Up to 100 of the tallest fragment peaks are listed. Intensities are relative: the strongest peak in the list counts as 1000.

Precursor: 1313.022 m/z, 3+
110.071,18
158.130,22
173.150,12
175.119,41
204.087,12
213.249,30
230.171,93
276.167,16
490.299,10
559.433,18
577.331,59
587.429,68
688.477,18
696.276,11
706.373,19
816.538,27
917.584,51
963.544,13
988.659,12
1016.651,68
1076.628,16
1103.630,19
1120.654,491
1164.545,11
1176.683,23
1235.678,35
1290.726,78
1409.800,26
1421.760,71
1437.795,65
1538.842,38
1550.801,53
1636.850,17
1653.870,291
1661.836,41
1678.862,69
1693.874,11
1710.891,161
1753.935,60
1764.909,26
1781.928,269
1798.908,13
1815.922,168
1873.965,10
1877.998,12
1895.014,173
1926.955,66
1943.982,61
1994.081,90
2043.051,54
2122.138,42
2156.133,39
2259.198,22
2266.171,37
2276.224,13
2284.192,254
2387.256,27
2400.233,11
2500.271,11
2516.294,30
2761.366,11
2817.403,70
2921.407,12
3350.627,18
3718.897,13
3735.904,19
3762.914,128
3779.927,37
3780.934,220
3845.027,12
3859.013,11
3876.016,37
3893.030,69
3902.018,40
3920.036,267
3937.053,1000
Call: [TMT6plex]-K[TMT6plex]TQTVC[Carbamidomethyl]NFTDGALVQHQEWDGK[TMT6plex]ESTITR (0.99)
Theoretical neutral mass: 3936.0408 Da
Bonds covered: 25 of 27
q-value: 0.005
Protein: Fatty acid-binding protein 5 (FABP5, Q01469)
Organism: Homo sapiens
Peak labels:
| m/z | ion |
|---|---|
| 3937.053 | prec |
| 1120.654 | y8 |
| 1653.870 | b10 |
| 1781.928 | b12 |
| 2284.192 | y18 |
| 1895.014 | b13 |
| 1815.922 | y13 |
| 1710.891 | b11 |
| 3762.914 | b27 |
| 230.171 | whole tag |
| 1994.081 | b14 |
| 1290.726 | b7 |
| 1421.760 | y10 |
| 2817.403 | b20 |
| 1678.862 | y12 |
| 1016.651 | b5 |
| 587.429 | b1 |
| 1926.955 | y14-NH3 |
| 1437.795 | b8 |
| 1943.982 | y14 |
| 1753.935 | a12 |
| 577.331 | y5 |
| 2043.051 | y15 |
| 1550.801 | y11 |
| 917.584 | b4 |
| 2122.138 | b15 |
| 175.119 | y1 |
| 1661.836 | y12-NH3 |
| 2156.133 | y16 |
| 1538.842 | b9 |
| 2266.171 | y18-H2O |
| 1235.678 | y9 |
| 2516.294 | b18 |
| 2387.256 | b17 |
| 816.538 | b3 |
| 1409.800 | a8 |
| 1764.909 | b12-NH3 |
| 1176.683 | b6 |
| 2259.198 | b16 |
| 706.373 | y6 |
| 1103.630 | y8-NH3 |
| 110.071 | H immonium |
| 559.433 | a1 |
| 3350.627 | y27 |
| 688.477 | b2 |
| 1636.850 | b10-NH3 |
| 276.167 | y2 |
| 1798.908 | y13-NH3 |
| 2921.407 | y23 |
| 1877.998 | b13-NH3 |
| 988.659 | a5 |
| 2500.271 | y20 |
| 2761.366 | y22 |
| 1693.874 | b11-NH3 |
| 490.299 | y4 |

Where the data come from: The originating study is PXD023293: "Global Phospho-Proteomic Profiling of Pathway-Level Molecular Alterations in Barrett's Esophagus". The sample under study is from Homo sapiens. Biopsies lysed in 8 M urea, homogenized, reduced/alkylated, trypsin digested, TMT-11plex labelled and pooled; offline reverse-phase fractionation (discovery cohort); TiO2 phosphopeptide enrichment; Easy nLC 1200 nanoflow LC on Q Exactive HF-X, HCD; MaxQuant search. Conditions of this sample: material: esophageal biopsy; multiplexed: Barrett's esophagus, paired adjacent normal and non-Barrett's control biopsies. The digesting enzyme was trypsin. The mass spectrometer was Q Exactive HF-X. Note that fragments of known charge are reported as if singly charged.